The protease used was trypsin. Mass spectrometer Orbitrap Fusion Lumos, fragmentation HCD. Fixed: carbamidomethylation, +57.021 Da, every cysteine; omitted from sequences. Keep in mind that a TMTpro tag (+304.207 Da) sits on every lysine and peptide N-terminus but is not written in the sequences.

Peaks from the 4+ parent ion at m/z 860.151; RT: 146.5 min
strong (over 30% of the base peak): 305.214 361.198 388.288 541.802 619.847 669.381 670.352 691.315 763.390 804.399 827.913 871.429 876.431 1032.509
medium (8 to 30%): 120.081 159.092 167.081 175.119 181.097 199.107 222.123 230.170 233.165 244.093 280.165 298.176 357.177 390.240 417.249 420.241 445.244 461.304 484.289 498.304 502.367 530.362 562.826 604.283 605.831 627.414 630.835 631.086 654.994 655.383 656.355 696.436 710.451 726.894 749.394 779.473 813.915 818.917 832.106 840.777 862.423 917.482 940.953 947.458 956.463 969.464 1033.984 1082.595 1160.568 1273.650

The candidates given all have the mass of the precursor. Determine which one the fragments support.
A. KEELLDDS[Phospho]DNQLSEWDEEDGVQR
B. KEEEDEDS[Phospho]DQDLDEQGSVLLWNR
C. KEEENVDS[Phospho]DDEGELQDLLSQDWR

Candidate C, KEEENVDS[Phospho]DDEGELQDLLSQDWR.

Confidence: 99%
Fragment annotation: 361.198 is y2+; 691.315 is y5+; 305.214 is cleaved tag; 619.847 is b5++; 804.399 is y6+; 876.431 is b10-H3PO4++; 669.381 is b6++; 1032.509 is y8+; 1033.984 is b13-H3PO4++; 726.894 is b7++; 159.092 is imm W; 917.482 is y7+; 1160.568 is y9+; 818.917 is b9-H3PO4++; 969.464 is b12-H3PO4++; 357.177 is int LQD; 562.826 is b4++; 175.119 is y1+; 1273.650 is y10+; 604.283 is y4+; 498.304 is b3++; 940.953 is b11-H3PO4++